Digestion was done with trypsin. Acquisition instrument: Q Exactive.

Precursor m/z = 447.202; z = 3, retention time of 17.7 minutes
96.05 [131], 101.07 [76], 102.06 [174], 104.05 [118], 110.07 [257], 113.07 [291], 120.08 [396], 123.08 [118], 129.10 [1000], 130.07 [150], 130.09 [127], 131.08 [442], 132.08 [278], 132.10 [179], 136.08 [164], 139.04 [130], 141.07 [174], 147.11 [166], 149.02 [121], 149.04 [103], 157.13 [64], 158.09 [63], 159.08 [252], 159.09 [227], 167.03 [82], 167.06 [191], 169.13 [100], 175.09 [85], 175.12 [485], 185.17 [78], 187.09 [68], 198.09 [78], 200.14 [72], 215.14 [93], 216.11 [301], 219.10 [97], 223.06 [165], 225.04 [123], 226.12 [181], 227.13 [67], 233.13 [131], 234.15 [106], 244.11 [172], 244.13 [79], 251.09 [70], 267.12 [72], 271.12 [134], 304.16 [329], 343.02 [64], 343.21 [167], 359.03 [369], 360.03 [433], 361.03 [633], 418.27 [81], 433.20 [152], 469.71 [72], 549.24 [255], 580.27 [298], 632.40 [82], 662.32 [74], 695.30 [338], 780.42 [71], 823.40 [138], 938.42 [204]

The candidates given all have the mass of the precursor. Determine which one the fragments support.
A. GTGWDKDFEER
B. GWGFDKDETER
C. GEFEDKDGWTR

Option A: GTGWDKDFEER. The b and y ion matches total 9 for A, 3 for B and 1 for C.

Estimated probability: 99%
Matched peaks: {"175.12": "y1", "304.16": "y2", "433.20": "y3", "580.27": "y4", "695.30": "y5", "823.40": "y6", "938.42": "y7", "469.71": "y7++", "159.08": "b2", "158.09": "y1-NH3", "141.07": "b2-H2O", "198.09": "b3-H2O", "131.08": "a2", "102.06": "immonium E", "120.08": "immonium F", "159.09": "immonium W"}